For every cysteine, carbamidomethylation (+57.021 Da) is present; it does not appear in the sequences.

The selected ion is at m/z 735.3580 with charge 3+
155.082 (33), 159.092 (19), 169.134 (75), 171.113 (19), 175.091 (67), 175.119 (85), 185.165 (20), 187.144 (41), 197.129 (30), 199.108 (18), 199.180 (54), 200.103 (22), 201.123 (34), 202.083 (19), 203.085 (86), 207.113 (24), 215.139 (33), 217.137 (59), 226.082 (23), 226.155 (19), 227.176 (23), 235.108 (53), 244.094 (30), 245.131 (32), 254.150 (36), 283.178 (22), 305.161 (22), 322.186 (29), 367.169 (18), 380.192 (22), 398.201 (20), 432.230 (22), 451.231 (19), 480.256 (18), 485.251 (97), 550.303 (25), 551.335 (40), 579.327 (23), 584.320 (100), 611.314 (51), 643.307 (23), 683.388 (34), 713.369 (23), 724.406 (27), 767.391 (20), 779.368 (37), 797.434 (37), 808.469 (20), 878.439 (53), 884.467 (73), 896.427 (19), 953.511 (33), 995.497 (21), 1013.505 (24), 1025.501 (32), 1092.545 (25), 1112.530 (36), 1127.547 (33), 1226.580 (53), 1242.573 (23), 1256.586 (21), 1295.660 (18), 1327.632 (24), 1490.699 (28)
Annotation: y8 (896.427) | y9 (995.497) | y10 (1092.545) | b4 (367.169) | b5 (480.256) | b6 (579.327) | b8^2+ (398.201) | b11 (1112.530) | a6 (551.335)
Putative peptide: ASHALVESSETPVEGLFDMGK, probability 90%
Formula: C95H150N24O34S | Calculated monoisotopic mass: 2203.0467 Da | Precursor mass error: +2.5 ppm | Explained intensity: 10% | Bond coverage: 7 of 20 | Protein: Biogenesis of lysosome-related organelles complex 1 subunit 5 (mutd-1, Q18446) | Observed mass: 2203.052 Da
Looks chimeric with: AMLSGPGVYAENESNVVYFR (3+), giving y1 (175.119) | b2 (203.085) | y3 (485.251) | y4 (584.320) | y5 (683.388) | b8 (713.369) | y6 (797.434) | y7 (884.467) | y8 (1013.505) | y9 (1127.547) | y11 (1327.632) | y12 (1490.699)

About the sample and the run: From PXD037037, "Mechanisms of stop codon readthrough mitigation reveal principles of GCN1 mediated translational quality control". Species listed for the study: Caenorhabditis elegans and Homo sapiens. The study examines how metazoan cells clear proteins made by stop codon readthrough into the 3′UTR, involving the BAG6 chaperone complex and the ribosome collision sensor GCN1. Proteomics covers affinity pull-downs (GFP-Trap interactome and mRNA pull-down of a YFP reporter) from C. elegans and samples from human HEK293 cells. Proteins were cut into peptides with trypsin. Instrument: Q Exactive HF; fragmentation: HCD.